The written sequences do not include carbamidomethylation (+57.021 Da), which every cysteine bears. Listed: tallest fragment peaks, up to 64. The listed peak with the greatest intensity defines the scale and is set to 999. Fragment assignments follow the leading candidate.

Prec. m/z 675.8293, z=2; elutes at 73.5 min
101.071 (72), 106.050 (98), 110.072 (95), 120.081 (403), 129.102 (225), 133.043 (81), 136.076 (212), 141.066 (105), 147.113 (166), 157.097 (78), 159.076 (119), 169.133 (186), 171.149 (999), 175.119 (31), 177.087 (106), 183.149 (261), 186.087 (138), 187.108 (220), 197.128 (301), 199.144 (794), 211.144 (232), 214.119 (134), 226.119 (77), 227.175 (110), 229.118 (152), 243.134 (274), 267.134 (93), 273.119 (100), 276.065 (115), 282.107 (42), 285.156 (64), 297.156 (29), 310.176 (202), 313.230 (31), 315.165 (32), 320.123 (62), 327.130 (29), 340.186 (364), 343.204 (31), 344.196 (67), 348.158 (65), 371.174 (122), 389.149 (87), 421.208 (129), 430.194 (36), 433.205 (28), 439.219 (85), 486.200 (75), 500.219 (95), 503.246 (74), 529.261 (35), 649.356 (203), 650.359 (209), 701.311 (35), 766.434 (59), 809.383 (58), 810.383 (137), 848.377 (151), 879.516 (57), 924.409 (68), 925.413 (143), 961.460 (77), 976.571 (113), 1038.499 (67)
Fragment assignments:
- 106.05: y1 +S
- 177.09: y2 +A
- 650.36: y7
- 315.17: b3 +DKA
- 430.19: b4 +D
- 529.26: b5 +V
- 701.31: b7 +DG
- 848.38: b8 +F
- 961.46: b9 +L
- 159.08: y2-H2O
- 273.12: y4-H2O
- 226.12: b2-H2O
- 297.16: b3-H2O
- 120.08: F immonium
Assignment: DKADVDGFLVGGAS 0.99
Chemical formula: C58H91N15O22; Calculated monoisotopic mass: 1349.6463 Da; Bond coverage: 8 of 13; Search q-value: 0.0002; Protein match: Triosephosphate isomerase (TPI1, P00942); Position in protein: 222-235; Organism: Saccharomyces cerevisiae; Neutral mass: 1349.644 Da; Specificity: one end was not made by the enzyme; Order not fixed by the main ion series: D1-A3, D6-G7, V10-G12

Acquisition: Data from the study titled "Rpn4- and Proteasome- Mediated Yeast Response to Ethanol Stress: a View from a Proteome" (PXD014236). The specimen is from Saccharomyces cerevisiae. Sample details: medium: YPD. Proteins were subjected to digestion with trypsin. The mass spectrometer was Q Exactive HF.